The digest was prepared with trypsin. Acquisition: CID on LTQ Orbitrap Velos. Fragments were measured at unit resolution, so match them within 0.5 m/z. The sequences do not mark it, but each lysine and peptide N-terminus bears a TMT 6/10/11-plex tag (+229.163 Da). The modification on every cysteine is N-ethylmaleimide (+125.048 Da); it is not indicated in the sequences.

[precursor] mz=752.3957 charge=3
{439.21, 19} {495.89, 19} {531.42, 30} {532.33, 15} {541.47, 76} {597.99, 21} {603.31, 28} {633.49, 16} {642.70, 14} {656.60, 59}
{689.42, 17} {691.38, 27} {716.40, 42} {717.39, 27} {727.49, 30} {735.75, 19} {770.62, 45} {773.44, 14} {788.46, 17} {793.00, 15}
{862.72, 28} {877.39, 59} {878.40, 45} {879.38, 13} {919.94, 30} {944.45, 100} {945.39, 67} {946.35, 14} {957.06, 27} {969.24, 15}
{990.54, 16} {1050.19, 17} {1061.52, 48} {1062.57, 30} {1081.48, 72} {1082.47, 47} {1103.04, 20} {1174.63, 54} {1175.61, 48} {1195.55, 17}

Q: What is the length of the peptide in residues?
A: Length: 18 residues.

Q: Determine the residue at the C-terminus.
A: The residue is arginine (R).

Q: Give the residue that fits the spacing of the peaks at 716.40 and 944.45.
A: The match is cysteine (C) with N-ethylmaleimide: gap 228.05, residue mass 228.06.

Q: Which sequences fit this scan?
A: NPTFMGLALHCIANVGSR
Confidence in the match: confident, 99%
Next best: none

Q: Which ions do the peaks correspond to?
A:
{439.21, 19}[b6^2+] {495.89, 19}[b7^2+] {531.42, 30}[b8^2+] {532.33, 15}[none] {541.47, 76}[y9^2+] {597.99, 21}[y10^2+] {603.31, 28}[y6] {633.49, 16}[y11^2+] {642.70, 14}[none] {656.60, 59}[b10^2+]
{689.42, 17}[b4] {691.38, 27}[none] {716.40, 42}[y7] {717.39, 27}[none] {727.49, 30}[none] {735.75, 19}[none] {770.62, 45}[b11^2+] {773.44, 14}[none] {788.46, 17}[none] {793.00, 15}[none]
{862.72, 28}[b13^2+] {877.39, 59}[b6] {878.40, 45}[none] {879.38, 13}[none] {919.94, 30}[b14^2+] {944.45, 100}[y8] {945.39, 67}[y8 isotope] {946.35, 14}[none] {957.06, 27}[none] {969.24, 15}[b15^2+]
{990.54, 16}[b7] {1050.19, 17}[none] {1061.52, 48}[b8] {1062.57, 30}[b8 isotope] {1081.48, 72}[y9] {1082.47, 47}[y9 isotope] {1103.04, 20}[none] {1174.63, 54}[b9] {1175.61, 48}[b9 isotope] {1195.55, 17}[none]

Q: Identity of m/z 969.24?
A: The peak at m/z 969.24 is the ion b15^2+, which here means the first 15 residues (NPTFMGLALHCIANV), charge 2+.

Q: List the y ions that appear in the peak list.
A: y6, y7, y8, y9, y10 and y11.

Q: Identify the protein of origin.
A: AP-2 complex subunit alpha-2 (Ap2a2, P17427), residues 124 to 141.